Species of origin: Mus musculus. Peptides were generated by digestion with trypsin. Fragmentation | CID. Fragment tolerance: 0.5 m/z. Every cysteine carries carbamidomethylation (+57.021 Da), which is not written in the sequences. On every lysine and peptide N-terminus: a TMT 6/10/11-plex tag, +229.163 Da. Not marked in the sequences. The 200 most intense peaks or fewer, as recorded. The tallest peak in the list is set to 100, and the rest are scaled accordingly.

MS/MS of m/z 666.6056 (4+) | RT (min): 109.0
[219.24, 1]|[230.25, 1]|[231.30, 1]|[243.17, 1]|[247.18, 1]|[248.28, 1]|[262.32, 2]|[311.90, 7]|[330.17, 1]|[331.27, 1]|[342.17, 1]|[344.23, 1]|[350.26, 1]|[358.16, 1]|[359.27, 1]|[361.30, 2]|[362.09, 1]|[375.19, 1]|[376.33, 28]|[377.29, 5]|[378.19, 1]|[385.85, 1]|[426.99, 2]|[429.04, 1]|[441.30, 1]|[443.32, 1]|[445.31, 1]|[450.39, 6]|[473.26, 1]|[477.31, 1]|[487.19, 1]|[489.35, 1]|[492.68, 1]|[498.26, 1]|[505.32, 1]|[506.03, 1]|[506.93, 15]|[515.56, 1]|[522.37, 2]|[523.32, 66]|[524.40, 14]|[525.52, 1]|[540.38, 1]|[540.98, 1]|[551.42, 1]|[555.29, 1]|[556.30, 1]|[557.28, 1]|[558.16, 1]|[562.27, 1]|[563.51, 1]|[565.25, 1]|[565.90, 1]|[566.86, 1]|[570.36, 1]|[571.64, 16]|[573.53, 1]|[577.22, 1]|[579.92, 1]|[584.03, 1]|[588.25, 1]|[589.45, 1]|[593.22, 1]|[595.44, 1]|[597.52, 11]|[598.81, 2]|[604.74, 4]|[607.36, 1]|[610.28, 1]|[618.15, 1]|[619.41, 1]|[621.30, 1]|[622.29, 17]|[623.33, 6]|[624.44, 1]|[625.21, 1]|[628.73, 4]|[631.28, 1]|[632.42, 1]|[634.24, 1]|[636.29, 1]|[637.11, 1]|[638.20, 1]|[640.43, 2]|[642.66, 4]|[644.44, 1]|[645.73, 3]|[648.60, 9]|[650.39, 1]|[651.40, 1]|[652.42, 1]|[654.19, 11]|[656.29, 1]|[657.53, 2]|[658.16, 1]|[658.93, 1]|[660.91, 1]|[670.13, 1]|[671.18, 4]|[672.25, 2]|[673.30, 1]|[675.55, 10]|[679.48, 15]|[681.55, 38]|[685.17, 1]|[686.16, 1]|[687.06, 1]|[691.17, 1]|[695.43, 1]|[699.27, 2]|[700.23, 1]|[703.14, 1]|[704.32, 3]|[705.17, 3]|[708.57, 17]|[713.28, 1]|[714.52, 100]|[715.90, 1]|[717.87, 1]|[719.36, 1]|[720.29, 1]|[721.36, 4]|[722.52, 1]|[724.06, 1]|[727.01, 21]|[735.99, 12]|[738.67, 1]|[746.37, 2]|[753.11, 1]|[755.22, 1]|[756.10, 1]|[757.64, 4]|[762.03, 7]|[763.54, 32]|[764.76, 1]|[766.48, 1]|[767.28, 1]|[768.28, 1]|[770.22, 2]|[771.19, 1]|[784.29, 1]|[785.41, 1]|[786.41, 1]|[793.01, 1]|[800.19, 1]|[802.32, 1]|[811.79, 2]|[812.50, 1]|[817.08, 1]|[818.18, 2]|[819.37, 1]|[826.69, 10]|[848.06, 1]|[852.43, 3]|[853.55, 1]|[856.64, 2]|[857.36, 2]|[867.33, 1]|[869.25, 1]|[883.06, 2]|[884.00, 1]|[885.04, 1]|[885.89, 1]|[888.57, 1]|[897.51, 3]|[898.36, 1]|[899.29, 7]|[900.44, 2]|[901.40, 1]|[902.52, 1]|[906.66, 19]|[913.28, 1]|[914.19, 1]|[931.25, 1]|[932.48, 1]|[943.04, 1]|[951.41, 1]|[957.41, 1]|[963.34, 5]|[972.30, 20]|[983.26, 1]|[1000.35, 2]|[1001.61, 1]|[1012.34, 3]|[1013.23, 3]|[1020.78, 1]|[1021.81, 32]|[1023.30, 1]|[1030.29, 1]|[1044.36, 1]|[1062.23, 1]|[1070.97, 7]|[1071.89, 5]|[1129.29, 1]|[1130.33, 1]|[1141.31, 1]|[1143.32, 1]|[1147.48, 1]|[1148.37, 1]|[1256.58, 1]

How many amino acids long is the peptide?
It has 19 residues.

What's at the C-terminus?
K (lysine).

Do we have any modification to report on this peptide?
Negative.

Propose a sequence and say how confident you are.
NPEEAELEDTLNQVMVVFK
Conf.: 99%

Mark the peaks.
523.32 -> y2; 1021.81 -> b16^2; 376.33 -> y1; 727.01 -> b11-H2O^2; 972.30 -> b15^2; 906.66 -> b14^2; 622.29 -> y3; 506.93 -> b7^2; 679.48 -> b10^2; 524.40 -> y2 isotope; 735.99 -> b11^2; 654.19 -> y9^2; 597.52 -> y8^2; 826.69 -> y12^2; 762.03 -> y11^2; 899.29 -> b6; 1070.97 -> b17^2; 311.90 -> y3^2; 623.33 -> y3 isotope; 377.29 -> y1 isotope; 628.73 -> b9^2; 721.36 -> y4; 897.51 -> b14-H2O^2; 852.43 -> y5; 699.27 -> b4; 900.44 -> b6 isotope; 262.32 -> y2^2; 722.52 -> y4 isotope; 700.23 -> b4 isotope; 853.55 -> y5 isotope

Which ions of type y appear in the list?
y1, y2, y3, y4, y5, y8, y9, y11 and y12.

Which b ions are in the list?
b4, b6, b7, b9, b10, b11, b14, b15, b16 and b17.

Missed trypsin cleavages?
Count: 0.